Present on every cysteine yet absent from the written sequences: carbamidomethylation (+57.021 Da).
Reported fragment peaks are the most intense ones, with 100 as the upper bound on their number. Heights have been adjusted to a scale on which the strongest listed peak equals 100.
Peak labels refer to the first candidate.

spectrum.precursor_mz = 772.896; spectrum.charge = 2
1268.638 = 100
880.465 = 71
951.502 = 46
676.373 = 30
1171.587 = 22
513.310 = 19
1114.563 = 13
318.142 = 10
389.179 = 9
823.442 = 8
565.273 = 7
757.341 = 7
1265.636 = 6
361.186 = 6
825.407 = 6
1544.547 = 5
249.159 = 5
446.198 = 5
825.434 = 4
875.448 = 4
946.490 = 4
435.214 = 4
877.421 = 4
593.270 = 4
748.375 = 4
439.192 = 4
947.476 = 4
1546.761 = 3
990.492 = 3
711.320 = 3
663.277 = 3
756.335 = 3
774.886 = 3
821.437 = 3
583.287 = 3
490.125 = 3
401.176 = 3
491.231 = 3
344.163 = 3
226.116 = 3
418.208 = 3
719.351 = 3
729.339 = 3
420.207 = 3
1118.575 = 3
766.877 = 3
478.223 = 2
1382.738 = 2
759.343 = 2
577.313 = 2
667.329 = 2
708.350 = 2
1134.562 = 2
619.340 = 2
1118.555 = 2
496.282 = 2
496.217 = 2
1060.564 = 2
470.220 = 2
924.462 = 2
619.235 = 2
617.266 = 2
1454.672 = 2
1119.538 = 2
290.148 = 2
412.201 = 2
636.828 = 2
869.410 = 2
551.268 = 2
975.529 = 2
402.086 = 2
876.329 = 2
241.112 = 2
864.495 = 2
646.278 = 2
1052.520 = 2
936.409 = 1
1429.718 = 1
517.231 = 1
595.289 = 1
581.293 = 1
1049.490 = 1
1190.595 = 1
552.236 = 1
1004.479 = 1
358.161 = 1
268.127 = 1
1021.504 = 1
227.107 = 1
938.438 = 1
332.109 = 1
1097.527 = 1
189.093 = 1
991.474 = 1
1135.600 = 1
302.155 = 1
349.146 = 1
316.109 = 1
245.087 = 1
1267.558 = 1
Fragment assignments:
y4: 513.310
y5: 676.373
y6: 823.442
y7: 880.465
y8: 951.502
y9: 1114.563
y10: 1171.587
y11: 1268.638
b8: 869.410
y4-NH3: 496.282
y9-NH3: 1097.527
a2: 249.159
PQ internal: 226.116
PGY internal: 318.142
GYAG internal: 349.146
YPQ internal: 389.179
YAGF internal: 439.192
PGYAG internal: 446.198
PGYAGF internal: 593.270
Best candidate: YIPGYAGFYPQLR
Chance of being right: 0.99
Mods: none
Molecular formula: C76H105N17O18
Monoisotopic mass: 1543.7823 Da
Explained intensity: 64%
From protein: Ciliary microtubule inner protein 2A (Cimip2a, Q9D4K5)
Cleavage: one end was not made by the enzyme
Residues whose order the peaks leave open: Y1-I2, P10-R13

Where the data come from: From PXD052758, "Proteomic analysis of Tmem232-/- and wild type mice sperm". Organism of origin: Mus musculus. The sample: material: sperm from caudal epididymis; time: 8 weeks old; multiplexed genotypes: Tmem232 knockout and wild type. The proteins had been digested by trypsin. Source instrument: timsTOF Pro. Peaks come from MaxQuant's processed lists, in which most multiply charged fragments are given as 1+.